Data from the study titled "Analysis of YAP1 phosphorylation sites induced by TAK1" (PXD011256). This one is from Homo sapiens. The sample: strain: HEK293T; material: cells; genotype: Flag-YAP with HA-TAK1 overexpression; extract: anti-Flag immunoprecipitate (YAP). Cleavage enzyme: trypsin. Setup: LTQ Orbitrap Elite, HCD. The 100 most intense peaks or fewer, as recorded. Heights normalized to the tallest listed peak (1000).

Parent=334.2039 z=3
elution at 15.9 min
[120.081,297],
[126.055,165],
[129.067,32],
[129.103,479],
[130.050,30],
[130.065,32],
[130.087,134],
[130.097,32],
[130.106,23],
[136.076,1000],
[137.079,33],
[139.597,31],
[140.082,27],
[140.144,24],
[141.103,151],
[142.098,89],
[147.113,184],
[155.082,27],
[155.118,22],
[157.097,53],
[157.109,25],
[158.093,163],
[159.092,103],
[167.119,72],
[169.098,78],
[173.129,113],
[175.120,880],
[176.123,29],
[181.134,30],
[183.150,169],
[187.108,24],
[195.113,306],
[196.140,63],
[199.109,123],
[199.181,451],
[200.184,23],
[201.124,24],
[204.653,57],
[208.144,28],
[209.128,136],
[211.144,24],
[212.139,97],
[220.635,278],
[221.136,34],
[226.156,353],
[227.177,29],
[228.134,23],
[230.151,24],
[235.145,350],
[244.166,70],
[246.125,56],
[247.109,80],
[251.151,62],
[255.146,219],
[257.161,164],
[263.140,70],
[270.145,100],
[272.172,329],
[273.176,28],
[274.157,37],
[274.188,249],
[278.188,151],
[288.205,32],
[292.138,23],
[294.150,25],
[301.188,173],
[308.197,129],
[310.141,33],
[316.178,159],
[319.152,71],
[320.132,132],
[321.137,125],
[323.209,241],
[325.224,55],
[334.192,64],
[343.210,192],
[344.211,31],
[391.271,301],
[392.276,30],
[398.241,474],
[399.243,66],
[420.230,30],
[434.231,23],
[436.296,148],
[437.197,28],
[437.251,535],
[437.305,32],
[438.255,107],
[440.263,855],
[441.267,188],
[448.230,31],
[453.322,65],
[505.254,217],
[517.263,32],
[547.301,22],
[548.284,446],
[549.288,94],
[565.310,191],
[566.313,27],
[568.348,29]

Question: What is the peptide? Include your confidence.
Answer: KPPIQYVR [0.99]

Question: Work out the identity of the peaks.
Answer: 136.076 immonium Y, 137.079 immonium Y isotope, 157.109 y1-H2O, 158.093 y1-NH3, 175.120 y1, 176.123 y1 isotope, 208.144 b2-H2O, 209.128 b2-NH3, 226.156 b2, 257.161 y2-NH3, 274.188 y2, 308.197 int PPI, 323.209 b3, 420.230 y3-NH3, 436.296 b4, 437.251 y3, 438.255 y3 isotope, 547.301 y4-H2O, 548.284 y4-NH3, 549.288 y4-NH3 isotope, 565.310 y4, 566.313 y4 isotope

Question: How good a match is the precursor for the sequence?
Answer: Theory gives m/z 334.2028; the error is then +3.3 ppm.

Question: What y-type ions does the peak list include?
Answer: y1, y2, y3 and y4.

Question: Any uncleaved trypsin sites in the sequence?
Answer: No missed sites.

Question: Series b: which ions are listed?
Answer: b2, b3 and b4.